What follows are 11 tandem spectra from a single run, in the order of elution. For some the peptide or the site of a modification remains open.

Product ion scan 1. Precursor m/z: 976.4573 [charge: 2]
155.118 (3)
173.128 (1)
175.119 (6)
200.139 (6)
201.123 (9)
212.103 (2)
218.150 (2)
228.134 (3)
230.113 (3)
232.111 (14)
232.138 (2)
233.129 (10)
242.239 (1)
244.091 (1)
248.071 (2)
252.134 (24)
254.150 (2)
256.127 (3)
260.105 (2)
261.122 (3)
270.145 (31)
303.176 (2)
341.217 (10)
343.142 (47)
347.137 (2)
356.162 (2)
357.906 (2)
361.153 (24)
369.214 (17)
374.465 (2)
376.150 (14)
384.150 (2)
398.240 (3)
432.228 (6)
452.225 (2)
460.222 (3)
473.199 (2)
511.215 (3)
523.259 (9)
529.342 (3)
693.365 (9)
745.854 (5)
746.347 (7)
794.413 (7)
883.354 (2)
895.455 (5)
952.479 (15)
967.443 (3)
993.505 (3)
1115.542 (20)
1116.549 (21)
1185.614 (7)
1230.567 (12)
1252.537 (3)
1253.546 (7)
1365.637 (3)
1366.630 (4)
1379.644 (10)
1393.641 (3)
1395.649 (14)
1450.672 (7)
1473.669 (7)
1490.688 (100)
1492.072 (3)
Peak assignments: no assignments
Call: unknown

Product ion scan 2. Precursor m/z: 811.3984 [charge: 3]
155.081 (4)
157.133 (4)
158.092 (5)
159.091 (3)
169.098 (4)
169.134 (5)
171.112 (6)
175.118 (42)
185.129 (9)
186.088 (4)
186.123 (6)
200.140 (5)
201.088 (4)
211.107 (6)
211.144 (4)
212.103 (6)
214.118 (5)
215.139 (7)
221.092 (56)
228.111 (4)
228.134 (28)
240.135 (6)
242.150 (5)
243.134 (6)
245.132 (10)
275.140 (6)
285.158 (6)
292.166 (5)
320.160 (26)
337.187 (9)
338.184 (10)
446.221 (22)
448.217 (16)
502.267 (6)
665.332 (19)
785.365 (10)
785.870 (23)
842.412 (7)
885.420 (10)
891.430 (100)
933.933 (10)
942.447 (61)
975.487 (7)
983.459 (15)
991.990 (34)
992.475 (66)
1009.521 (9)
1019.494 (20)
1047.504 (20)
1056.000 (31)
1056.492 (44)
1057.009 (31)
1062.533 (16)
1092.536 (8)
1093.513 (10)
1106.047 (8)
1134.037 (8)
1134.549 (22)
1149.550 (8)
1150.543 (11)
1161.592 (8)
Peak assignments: no assignments
Call: no reliable match

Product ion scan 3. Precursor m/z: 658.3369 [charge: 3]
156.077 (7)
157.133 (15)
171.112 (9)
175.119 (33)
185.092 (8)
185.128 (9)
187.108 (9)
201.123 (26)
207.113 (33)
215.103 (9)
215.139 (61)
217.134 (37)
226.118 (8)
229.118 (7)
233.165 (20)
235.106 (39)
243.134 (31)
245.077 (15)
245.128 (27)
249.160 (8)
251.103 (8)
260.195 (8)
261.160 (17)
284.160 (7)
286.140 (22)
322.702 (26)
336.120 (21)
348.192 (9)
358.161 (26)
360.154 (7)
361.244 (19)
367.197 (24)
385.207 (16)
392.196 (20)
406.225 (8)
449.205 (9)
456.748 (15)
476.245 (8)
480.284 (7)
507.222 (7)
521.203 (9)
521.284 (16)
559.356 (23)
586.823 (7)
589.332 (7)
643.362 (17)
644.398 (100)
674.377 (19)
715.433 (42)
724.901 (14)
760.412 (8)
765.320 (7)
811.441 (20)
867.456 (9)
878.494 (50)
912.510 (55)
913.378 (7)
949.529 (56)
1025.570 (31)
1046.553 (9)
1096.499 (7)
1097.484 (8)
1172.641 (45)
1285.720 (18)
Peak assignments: no assignments
Call: none found

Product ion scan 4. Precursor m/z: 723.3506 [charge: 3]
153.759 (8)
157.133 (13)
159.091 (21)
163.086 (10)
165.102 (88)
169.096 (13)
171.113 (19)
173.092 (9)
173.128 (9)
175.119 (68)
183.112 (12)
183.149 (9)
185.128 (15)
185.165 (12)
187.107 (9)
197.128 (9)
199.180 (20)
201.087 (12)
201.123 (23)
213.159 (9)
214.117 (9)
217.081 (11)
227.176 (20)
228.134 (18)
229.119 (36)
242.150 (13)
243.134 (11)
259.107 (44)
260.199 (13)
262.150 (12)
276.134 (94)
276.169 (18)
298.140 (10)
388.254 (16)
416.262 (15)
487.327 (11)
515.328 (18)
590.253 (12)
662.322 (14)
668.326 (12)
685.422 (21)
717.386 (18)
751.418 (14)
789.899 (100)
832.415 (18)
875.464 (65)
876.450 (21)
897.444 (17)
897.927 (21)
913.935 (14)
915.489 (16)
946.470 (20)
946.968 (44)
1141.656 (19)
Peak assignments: no assignments
Call: no confident match

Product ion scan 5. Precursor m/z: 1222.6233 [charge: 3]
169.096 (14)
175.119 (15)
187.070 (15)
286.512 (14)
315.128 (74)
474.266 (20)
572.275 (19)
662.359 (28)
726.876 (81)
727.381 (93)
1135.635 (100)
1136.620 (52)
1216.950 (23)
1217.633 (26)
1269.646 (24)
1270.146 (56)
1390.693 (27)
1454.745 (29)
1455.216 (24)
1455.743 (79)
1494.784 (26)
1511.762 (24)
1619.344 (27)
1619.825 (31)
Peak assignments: no assignments
Call: no confident match

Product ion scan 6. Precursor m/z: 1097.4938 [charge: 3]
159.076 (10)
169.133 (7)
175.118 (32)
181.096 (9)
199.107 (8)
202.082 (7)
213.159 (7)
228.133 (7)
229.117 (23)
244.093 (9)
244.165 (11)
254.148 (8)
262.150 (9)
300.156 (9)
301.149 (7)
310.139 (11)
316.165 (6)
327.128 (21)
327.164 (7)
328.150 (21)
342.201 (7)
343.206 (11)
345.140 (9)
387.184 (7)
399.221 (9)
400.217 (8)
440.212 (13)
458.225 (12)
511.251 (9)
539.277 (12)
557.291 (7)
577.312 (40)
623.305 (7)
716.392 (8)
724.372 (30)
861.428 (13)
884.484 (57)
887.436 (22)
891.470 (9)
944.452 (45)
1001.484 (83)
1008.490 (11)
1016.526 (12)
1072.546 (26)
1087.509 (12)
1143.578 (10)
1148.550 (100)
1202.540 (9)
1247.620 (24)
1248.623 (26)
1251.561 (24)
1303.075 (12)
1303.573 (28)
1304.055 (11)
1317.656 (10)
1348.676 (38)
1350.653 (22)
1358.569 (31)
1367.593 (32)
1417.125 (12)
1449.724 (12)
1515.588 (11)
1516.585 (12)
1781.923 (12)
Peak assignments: no assignments
Call: not identified

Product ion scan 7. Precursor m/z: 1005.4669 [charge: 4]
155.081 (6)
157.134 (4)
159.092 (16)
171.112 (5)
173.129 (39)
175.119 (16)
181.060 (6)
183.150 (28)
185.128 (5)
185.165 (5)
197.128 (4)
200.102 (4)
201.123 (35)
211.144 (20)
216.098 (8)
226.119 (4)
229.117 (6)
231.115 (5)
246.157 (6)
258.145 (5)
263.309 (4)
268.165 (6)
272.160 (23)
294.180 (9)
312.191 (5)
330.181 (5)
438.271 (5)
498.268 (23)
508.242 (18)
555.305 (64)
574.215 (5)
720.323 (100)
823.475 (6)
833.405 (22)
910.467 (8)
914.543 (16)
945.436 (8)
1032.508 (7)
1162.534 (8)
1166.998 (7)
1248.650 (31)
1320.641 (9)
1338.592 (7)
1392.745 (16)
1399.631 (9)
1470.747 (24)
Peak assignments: no assignments
Call: unidentified

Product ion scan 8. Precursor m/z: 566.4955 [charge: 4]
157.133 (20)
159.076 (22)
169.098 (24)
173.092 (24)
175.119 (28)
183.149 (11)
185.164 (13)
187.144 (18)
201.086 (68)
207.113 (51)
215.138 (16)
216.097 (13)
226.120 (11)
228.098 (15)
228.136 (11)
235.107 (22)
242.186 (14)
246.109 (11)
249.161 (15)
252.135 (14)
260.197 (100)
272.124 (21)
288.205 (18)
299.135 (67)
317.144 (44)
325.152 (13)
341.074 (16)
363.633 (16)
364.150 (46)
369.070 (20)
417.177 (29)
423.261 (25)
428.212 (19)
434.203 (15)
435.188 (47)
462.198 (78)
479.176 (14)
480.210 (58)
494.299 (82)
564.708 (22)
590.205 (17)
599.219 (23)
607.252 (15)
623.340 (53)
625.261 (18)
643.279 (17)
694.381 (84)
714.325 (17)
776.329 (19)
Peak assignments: no assignments
Call: none found

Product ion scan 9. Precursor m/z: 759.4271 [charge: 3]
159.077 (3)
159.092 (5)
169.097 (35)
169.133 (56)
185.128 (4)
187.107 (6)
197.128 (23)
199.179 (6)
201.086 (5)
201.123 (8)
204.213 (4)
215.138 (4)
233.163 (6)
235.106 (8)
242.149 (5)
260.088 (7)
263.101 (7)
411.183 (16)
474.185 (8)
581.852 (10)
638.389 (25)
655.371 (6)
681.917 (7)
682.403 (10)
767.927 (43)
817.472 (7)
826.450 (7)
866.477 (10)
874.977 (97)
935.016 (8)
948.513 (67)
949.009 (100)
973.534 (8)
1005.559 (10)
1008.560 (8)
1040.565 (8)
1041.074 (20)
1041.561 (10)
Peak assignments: no assignments
Call: no peptide assigned

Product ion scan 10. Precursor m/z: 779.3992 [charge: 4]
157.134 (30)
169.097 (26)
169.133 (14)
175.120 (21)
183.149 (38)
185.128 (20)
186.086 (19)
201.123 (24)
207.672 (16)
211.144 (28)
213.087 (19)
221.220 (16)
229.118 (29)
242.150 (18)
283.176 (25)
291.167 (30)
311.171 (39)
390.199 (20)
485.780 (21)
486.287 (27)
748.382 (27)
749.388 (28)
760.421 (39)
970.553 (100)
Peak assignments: no assignments
Call: unknown

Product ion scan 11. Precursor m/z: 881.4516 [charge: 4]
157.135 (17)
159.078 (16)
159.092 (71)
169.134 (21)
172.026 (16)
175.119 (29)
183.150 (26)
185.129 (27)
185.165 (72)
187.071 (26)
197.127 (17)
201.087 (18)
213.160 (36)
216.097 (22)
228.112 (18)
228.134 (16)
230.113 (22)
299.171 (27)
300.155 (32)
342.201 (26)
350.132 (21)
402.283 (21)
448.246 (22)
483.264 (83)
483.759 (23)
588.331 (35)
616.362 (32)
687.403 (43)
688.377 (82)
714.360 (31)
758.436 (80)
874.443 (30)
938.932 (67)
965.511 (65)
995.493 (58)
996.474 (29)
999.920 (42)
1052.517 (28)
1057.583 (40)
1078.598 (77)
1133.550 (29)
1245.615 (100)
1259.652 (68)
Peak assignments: no assignments
Call: no reliable match
Seems to contain ions of: LNRPDALNALNTQLLGELC(cam)TALEEADGNDKVR, charge 4, m/z 881.70; its peaks: y1 175.119, b2 228.134, y3 402.283, y6 688.377, y8 874.443, b9 965.511, b10 1078.598, y11 1245.615

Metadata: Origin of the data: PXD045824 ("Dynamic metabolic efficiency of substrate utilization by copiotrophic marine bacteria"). The study's record names Alteromonas macleodii and Ruegeria pomeroyi DSS-3. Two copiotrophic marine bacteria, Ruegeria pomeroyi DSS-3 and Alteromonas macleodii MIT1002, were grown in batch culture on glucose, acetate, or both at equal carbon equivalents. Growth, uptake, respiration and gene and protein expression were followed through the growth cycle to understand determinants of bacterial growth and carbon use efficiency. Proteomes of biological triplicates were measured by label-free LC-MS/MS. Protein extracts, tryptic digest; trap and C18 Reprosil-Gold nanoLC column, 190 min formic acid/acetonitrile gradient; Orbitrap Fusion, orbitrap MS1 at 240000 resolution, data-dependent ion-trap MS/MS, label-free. Recorded for this sample: strain: DSS-3; material: cells; medium: acetate. The digest was prepared with trypsin. Acquired on Orbitrap Fusion.